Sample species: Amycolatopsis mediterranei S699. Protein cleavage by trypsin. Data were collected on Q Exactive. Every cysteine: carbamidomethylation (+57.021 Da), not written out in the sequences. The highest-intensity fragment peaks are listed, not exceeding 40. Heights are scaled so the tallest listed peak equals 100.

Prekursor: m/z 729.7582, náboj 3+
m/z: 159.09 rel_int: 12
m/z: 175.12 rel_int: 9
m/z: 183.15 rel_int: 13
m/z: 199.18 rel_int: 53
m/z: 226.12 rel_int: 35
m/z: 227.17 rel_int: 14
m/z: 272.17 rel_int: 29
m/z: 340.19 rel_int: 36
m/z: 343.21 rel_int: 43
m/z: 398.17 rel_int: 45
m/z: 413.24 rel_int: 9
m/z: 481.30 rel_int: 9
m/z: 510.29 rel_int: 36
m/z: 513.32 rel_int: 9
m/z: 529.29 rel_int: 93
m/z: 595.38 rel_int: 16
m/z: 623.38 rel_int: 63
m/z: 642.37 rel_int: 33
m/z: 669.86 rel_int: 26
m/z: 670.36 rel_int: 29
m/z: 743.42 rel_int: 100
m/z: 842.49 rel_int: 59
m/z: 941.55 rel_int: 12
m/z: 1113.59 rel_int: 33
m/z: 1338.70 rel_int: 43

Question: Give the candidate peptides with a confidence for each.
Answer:
1) IIPIELGLPQGDVVTLWAPR | 0.99

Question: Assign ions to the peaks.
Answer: y6 at 743.42 | y4 at 529.29 | int(PIELGL) at 623.38 | y7 at 842.49 | a2 at 199.18 | int(PQGD) at 398.17 | y3 at 343.21 | y12 at 1338.70 | int(PIE) at 340.19 | int(PIELG) at 510.29 | int(PQ) at 226.12 | y5 at 642.37 | y10 at 1113.59 | y12^2 isotope at 670.36 | y2 at 272.17 | y12^2 at 669.86 | b2 at 227.17 | imm W at 159.09 | y8 at 941.55 | y7-NH3^2 at 413.24 | y1 at 175.12

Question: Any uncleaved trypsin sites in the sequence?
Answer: Zero missed sites.

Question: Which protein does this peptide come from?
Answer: Primosomal protein (RAM_04410, A0A9R0U695), residues 5 to 24.